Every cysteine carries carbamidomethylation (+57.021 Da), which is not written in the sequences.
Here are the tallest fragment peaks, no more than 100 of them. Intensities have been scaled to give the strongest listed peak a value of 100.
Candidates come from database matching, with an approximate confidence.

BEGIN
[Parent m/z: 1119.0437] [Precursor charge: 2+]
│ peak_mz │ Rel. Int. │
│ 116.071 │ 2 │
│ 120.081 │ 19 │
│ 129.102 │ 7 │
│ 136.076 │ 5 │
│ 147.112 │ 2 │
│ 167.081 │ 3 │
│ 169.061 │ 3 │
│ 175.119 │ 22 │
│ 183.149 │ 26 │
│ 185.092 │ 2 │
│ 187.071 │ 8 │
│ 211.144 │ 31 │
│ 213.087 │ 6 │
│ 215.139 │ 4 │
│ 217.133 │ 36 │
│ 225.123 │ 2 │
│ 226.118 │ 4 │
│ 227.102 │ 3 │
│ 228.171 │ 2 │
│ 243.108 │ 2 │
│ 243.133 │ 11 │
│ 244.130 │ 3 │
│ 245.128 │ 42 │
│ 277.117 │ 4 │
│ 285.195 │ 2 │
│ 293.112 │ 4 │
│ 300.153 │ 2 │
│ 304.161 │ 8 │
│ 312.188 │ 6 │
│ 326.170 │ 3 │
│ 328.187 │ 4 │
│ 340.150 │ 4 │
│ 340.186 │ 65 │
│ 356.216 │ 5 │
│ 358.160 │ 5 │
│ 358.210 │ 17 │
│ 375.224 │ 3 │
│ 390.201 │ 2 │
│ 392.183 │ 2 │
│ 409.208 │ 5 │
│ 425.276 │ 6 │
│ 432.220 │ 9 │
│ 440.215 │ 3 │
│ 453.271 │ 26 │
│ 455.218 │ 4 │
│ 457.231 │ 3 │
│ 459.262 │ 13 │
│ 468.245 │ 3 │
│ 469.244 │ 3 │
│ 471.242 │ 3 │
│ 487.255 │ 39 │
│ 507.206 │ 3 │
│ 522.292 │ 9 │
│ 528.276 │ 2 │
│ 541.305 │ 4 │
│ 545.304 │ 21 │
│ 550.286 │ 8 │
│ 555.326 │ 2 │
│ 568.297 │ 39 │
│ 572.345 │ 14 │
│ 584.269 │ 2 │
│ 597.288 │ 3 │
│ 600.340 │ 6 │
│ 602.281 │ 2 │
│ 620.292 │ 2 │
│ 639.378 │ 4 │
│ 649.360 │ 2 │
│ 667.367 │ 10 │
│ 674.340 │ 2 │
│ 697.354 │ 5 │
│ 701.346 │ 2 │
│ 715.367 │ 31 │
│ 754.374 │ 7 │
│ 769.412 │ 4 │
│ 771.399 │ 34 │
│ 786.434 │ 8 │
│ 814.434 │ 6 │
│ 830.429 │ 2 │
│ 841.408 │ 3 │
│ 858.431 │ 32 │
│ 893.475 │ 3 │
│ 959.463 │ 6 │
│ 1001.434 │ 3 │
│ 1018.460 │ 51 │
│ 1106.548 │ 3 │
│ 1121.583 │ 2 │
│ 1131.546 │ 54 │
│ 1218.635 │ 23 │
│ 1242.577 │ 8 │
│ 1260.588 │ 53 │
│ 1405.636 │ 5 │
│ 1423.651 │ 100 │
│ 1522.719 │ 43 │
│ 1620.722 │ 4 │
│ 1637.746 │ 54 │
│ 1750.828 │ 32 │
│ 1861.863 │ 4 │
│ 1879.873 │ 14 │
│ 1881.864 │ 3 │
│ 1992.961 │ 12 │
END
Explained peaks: 1423.65 is y11, 340.19 is PLE internal, 1637.75 is y13, 1131.55 is y9, 1260.59 is y10, 1018.46 is y8, 1522.72 is y12, 245.13 is b2, 487.26 is b4, 568.30 is PLELD internal, 217.13 is a2, 771.40 is y6, 1750.83 is y14, 858.43 is y7, 715.37 is b6, 211.14 is PL internal, 183.15 is PL-CO internal, 453.27 is PLEL internal, 175.12 is y1, 545.30 is y4, 120.08 is imm(F), 358.21 is b3, 572.35 is a5, 1879.87 is y15, 459.26 is a4, 1992.96 is y16, 243.13 is LE internal, 667.37 is PLELDV internal, 432.22 is y3, 786.43 is a7, 304.16 is y2, 1242.58 is y10-H2O, 754.37 is y6-NH3, 600.34 is b5, 814.43 is b7, 136.08 is imm(Y), 358.16 is ELD internal, 1405.64 is y11-H2O, 356.22 is LEL internal, 697.35 is b6-H2O, 215.14 is LE-CO internal, 1620.72 is y13-NH3, 293.11 is YE internal, 1861.86 is y15-H2O, 340.15 is ELD-H2O internal, 328.19 is LDV internal, 227.10 is PE internal, 1001.43 is y8-NH3, 457.23 is ELDV internal, 471.24 is LELD internal, 469.24 is b4-H2O, 1106.55 is b9, 597.29 is PELQE internal, 841.41 is y7-NH3, 468.25 is PELQ internal, 507.21 is DVYE internal, 167.08 is SP-H2O internal, 392.18 is VYE internal, 528.28 is y4-NH3, 225.12 is LE-H2O internal, 185.09 is SP internal, 674.34 is y5
Top hit: FPLELDVYELCSPELQER, 99%
Mods: only the fixed ones
Chemical formula: C100H153N23O33S
Precursor error: +0.3 ppm
Share of listed intensity explained: 87%
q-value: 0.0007
Neutral mass: 2236.073 Da
Order not shown by the fragments: F1-P2

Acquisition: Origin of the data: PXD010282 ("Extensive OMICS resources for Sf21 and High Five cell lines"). Species listed for the study: Spodoptera frugiperda and Trichoplusia ni. Sample details: strain: Sf21; material: cells; extract: tryptic peptides, high pH reversed-phase prefractionated; method: MaxQuant Andromeda peak list, HCD FTMS. Enzyme: trypsin. Fragment peaks have been charge-reduced to 1+ wherever their charge could be determined.